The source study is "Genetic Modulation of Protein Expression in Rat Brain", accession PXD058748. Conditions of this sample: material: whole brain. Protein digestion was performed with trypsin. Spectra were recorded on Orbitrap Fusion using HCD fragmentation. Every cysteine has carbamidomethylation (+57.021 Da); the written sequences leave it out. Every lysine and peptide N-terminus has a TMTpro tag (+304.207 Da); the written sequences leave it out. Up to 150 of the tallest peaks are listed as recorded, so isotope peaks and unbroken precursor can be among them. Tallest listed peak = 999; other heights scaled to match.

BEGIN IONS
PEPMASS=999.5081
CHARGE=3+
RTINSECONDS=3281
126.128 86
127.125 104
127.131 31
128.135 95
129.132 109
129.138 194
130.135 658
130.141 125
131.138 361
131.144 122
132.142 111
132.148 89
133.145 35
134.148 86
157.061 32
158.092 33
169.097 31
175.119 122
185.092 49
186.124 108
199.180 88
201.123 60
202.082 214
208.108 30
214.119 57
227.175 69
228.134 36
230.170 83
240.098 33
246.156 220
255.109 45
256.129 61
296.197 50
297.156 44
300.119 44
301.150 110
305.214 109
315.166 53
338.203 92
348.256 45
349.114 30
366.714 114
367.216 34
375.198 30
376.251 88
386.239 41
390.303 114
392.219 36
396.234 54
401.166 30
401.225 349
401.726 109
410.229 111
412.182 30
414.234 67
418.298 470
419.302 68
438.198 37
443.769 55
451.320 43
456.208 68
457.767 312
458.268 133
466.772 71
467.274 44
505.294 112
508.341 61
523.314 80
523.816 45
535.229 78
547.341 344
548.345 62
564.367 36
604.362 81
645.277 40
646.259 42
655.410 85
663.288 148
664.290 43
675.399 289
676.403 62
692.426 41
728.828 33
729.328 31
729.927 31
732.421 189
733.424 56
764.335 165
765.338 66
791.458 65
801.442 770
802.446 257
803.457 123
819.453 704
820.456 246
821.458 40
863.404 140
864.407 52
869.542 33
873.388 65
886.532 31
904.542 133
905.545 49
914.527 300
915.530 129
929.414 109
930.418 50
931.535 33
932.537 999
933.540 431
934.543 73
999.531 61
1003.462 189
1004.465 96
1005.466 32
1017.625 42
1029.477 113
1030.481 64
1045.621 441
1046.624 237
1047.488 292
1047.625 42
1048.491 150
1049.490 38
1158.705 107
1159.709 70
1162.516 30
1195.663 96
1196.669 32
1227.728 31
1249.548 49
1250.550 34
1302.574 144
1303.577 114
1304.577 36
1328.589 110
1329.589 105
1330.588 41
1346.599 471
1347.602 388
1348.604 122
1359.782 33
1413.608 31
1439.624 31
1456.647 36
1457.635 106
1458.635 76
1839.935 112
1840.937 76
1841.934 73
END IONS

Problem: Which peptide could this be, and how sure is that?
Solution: IEQGSLILSNVQPSDTM[Oxidation]VTQCEAR, very high

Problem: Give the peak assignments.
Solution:
ion	m/z
y1	175.119
y2	246.156
y3	375.198
y4	535.229
y5	663.288
y6	764.335
y7	863.404
b1	418.298
b2	547.341
b3	675.399
b4	732.421
b5	819.453
b6	932.537
b7	1045.621
b8	1158.705
b10	1359.782
y1-NH3	158.092
y5-H2O	645.277
y5-NH3	646.259
y9-CH4SO	1047.488
y10-CH4SO	1162.516
y11-CH4SO	1249.548
y12-CH4SO	1346.599
b5-H2O	801.442
b6-H2O	914.527
b9-H2O	1227.728
a1	390.303
a5	791.458
a6	904.542
a7	1017.625
internal-PS	185.092
internal-NV-CO	186.124
internal-LI-CO	199.180
internal-SL	201.123
internal-SN	202.082
internal-NV	214.119
internal-LI	227.175
internal-VQ	228.134
internal-LSN-H2O	297.156
internal-PSD	300.119
internal-SNV	301.150
internal-LSN	315.166
internal-PSDT	401.166
internal-LSNV	414.234
tag ion	305.214
reporter	126.128
reporter	127.125
reporter	127.131
reporter	128.135
reporter	129.132
reporter	129.138
reporter	130.135
reporter	130.141
reporter	131.138
reporter	131.144
reporter	132.142
reporter	132.148
reporter	133.145
reporter	134.148
b1+i	419.302
b2+i	548.345
y5+i	664.290
b3+i	676.403
b4+i	733.424
y6+i	765.338
b5-H2O+i	802.446
b5+i	820.456
b5+2i	821.458
y7+i	864.407
a6+i	905.545
b6-H2O+i	915.530
b6+i	933.540
b6+2i	934.543
b7+i	1046.624
b7+2i	1047.625
y9-CH4SO+i	1048.491
y9-CH4SO+2i	1049.490
b8+i	1159.709
y11-CH4SO+i	1250.550
y12-CH4SO+i	1347.602
y12-CH4SO+2i	1348.604
Likely co-fragmented peptide: AEVAQPGGDTIFGK (2+), giving y1 451.320, b2 505.294, y2 508.341, b3 604.362, y3 655.410, b5 803.457, y5 869.542, y9 1195.663